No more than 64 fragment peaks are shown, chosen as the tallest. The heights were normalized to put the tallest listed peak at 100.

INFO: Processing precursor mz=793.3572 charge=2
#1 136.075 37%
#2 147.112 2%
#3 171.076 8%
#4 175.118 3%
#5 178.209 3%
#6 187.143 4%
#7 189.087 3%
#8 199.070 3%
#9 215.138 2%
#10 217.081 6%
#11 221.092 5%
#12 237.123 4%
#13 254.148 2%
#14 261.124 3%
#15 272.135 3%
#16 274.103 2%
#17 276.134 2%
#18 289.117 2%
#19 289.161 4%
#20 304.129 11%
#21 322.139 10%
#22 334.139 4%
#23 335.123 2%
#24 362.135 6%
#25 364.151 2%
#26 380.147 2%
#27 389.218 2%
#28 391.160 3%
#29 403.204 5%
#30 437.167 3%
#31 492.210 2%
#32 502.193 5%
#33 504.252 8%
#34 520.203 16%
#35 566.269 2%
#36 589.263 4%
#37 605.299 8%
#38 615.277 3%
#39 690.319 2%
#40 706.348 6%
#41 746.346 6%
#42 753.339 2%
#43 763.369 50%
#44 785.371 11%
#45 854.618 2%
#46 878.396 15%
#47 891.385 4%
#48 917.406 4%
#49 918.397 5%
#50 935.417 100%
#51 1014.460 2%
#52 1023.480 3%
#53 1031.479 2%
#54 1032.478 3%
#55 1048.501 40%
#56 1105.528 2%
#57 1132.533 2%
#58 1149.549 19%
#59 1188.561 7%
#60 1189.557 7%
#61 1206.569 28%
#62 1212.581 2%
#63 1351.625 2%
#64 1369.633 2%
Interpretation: N[+0.9840]TYGTLGDGTTTNNR [almost certain, 98%]
Error: -1.1 ppm
Share of listed intensity explained: 83%
Backbone bonds with an ion: 13 of 14
Protein's organism: Flavobacterium johnsoniae
Neutral mass: 1584.700 Da
Residues the ladder does not order: N1-T2
Assigned peaks:
175.118 y1 +R
289.161 y2 +N
403.204 y3 +N
504.252 y4 +T
605.299 y5 +T
706.348 y6 +T
763.369 y7 +G
878.396 y8 +D
935.417 y9 +G
1048.501 y10 +L
1149.549 y11 +T
1206.569 y12 +G
1369.633 y13 +Y
217.081 b2 +N[+0.9840]T
380.147 b3 +Y
437.167 b4 +G
272.135 y2-NH3
746.346 y7-NH3
917.406 y9-H2O
918.397 y9-NH3
1031.479 y10-NH3
566.269 y11-H2O 2+
1188.561 y12-H2O
1351.625 y13-H2O
199.070 b2-H2O
362.135 b3-H2O
520.203 b5-H2O
189.087 a2
187.143 int(TL-CO)
215.138 int(TL)
221.092 int(YG)
274.103 int(DGT)
304.129 int(TYG-H2O)
322.139 int(TYG)
136.075 imm(Y)
1032.478 y10-NH3 isotope
1189.557 y12-H2O isotope

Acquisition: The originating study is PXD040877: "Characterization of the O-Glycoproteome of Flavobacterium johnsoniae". Sampled organism(s): Flavobacterium johnsoniae UW101. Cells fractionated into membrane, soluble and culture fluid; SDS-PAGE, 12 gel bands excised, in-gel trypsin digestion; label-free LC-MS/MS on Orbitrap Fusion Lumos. Sample conditions: strain: UW101; extract: SDS-PAGE gel bands, trypsin digest. The digest was prepared with trypsin. The instrument in this experiment was Orbitrap Fusion Lumos.